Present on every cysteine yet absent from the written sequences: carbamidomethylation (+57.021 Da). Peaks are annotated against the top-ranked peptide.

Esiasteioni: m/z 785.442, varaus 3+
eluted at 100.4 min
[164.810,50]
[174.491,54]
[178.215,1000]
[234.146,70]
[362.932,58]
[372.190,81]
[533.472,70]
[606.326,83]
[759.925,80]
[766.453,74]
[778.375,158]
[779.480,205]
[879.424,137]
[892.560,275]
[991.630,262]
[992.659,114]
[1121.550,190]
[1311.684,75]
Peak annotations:
892.560 → b8
991.630 → b9
779.480 → b7
1121.550 → y10
778.375 → y7
879.424 → y8
606.326 → y5
372.190 → K(+114.04)E internal
234.146 → y2
Proposed sequence: RLEPLGIIVK(+114.04)ELTGDMQLSK
Assignment confidence: very likely
PTMs: a diglycine remnant of ubiquitin on K10 | Calculated mass: 2353.3039 Da | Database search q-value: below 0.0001 | From protein: Activating signal cointegrator 1 complex subunit 3 (ASCC3, Q8N3C0) | Protein's organism: Homo sapiens | Precursor neutral mass: 2353.304 Da | Residues whose order the peaks leave open: R1-I7, E11-L12, G14-D15, M16-L18, S19-K20

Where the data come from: Species of origin: Homo sapiens. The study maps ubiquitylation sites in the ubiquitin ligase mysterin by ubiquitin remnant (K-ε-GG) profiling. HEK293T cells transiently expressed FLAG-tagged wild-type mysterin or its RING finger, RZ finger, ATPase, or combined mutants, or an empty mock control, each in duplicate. Sample conditions: strain: HEK293T; material: cells; genotype: mysterin wild type overexpression; extract: K-ε-GG ubiquitin remnant peptide enrichment. Digestion of the proteins employed trypsin. Acquisition: HCD on Orbitrap Fusion Lumos.